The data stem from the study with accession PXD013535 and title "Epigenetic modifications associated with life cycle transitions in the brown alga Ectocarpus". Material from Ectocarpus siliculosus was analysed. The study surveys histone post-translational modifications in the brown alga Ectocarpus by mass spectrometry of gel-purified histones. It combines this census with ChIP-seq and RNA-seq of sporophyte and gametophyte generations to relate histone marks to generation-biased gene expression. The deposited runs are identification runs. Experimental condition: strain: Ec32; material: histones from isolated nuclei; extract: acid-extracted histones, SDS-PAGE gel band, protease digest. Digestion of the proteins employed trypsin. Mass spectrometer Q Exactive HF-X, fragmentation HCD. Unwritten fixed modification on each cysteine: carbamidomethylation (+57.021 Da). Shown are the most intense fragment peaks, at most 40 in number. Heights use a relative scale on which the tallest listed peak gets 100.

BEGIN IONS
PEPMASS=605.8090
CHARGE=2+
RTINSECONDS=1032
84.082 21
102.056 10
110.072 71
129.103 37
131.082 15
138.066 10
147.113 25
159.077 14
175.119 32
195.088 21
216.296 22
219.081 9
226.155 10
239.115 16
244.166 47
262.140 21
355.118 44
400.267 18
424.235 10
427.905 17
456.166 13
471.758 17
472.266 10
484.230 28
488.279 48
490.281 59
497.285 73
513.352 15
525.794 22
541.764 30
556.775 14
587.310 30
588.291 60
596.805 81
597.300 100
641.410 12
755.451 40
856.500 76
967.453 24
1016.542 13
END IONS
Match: CGHTNQLRPK (prob. 99%)
Chemical formula: C49H83N19O15S | Precursor mass error: -0.2 ppm | Matched intensity: 68% | Backbone bonds with an ion: 9 of 9 | Neutral mass: 1209.603 Da
Identified fragments: {"147.113": "y1", "244.166": "y2", "400.267": "y3", "513.352": "y4", "641.410": "y5", "755.451": "y6", "856.500": "y7", "497.285": "y8^2", "525.794": "y9^2", "355.118": "b3", "456.166": "b4", "967.453": "b8", "484.230": "b8^2", "129.103": "y1-H2O", "226.155": "y2-H2O", "488.279": "y8-H2O^2", "596.805": "prec-H2O^2", "597.300": "prec-NH3^2", "195.088": "GH internal", "239.115": "HT internal", "84.082": "imm(K-NH3)", "110.072": "imm(H)"}